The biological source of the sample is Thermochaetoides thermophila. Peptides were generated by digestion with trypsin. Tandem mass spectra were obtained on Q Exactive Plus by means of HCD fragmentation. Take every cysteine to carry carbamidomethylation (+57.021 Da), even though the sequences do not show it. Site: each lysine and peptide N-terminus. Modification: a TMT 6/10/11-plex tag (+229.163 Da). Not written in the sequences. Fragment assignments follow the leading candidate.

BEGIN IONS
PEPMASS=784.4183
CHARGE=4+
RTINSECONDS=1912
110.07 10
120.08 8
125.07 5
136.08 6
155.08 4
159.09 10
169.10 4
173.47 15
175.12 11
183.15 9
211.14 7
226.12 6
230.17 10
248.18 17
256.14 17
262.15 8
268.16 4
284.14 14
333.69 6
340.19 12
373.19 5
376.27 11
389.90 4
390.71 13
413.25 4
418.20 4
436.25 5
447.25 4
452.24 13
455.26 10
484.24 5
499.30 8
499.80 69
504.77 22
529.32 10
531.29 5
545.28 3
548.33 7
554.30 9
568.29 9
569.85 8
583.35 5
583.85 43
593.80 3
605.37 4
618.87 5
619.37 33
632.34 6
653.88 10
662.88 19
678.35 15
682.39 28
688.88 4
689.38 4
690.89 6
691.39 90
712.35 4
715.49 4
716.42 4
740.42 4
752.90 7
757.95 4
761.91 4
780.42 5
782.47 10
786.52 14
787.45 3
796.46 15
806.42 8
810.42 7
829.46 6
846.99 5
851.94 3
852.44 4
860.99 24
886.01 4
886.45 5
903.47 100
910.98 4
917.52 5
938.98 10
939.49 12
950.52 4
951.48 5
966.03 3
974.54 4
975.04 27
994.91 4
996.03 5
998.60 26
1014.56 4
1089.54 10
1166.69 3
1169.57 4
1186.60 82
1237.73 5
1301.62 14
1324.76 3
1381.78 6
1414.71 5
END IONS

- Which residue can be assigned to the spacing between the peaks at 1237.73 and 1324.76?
  For a gap of 87.03, the match is serine (S), with residue mass 87.03.

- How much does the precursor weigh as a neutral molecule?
  It comes to 3133.644 Da, via (m/z − 1.00728) × 4.

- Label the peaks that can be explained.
  175.12 is y1, 418.20 is y3, 531.29 is y4, 678.35 is y5, 806.42 is y6, 903.47 is y7, 452.24 is y7 2+, 1089.54 is y8, 545.28 is y8 2+, 1186.60 is y9, 593.80 is y9 2+, 1301.62 is y10, 1414.71 is y11, 715.49 is b3, 786.52 is b4, 998.60 is b6, 499.80 is b6 2+, 548.33 is b7 2+, 1166.69 is b8, 583.85 is b8 2+, 1237.73 is b9, 619.37 is b9 2+, 1324.76 is b10, 662.88 is b10 2+, 1381.78 is b11, 691.39 is b11 2+, 796.46 is b13 2+, 860.99 is b14 2+, 917.52 is b15 2+, 975.04 is b16 2+, 886.45 is y7-NH3, 1169.57 is y9-NH3, 653.88 is b10-H2O 2+, 682.39 is b11-H2O 2+, 787.45 is b13-H2O 2+, 966.03 is b16-H2O 2+, 1014.56 is b17-H2O 2+, 155.08 is int GP, 169.10 is int AP, 183.15 is int PL-CO, 211.14 is int PL, 226.12 is int PQ, 256.14 is int PW-CO, 268.16 is int GPL, 284.14 is int PW, 340.19 is int PLE, 373.19 is int PQF, 568.29 is int PLELD, 120.08 is immonium F, 159.09 is immonium W, 230.17 is tag ion

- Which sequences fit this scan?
  KGAAPDPAASGPLELDPWPQFIQDR (almost certain, 99%)

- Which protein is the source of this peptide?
  threonine--tRNA ligase (CTHT_0048800, G0SB41, Chaetomium thermophilum), residues 25 to 49.